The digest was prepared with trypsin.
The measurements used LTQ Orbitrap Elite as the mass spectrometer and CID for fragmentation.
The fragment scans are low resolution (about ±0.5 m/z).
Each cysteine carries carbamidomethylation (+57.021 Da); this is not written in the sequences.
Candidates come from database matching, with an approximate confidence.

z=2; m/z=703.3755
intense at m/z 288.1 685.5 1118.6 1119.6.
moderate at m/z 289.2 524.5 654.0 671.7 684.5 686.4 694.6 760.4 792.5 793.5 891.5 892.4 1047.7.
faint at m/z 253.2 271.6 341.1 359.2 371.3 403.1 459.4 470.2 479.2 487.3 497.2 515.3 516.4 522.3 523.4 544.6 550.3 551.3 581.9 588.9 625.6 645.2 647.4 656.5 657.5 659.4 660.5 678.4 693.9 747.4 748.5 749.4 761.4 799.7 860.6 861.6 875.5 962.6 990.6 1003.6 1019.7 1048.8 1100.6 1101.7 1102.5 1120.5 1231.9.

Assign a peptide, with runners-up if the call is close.
VGSDGVVNKFDIR
Probability: 99%

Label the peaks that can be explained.
288.1 y2
341.1 b4-H2O
359.2 b4
403.1 y3
497.2 b6-H2O
515.3 b6
524.5 y9²⁺
550.3 y4
581.9 y10²⁺
654.0 y12²⁺
678.4 y5
694.6 precursor-H2O²⁺
792.5 y6
793.5 y6+i
891.5 y7
892.4 y7+i
990.6 y8
1003.6 b10
1047.7 y9
1048.8 y9+i
1100.6 b11-H2O
1118.6 b11
1119.6 b11+i

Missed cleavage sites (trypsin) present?
Uncut after K9; total 1.

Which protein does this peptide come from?
S-ribosylhomocysteine lyase (luxS, A0A7V9Z4H5), residues 27 to 39.

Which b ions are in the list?
b4, b6, b10 and b11.

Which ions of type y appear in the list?
y2, y3, y4, y5, y6, y7, y8, y9, y10 and y12.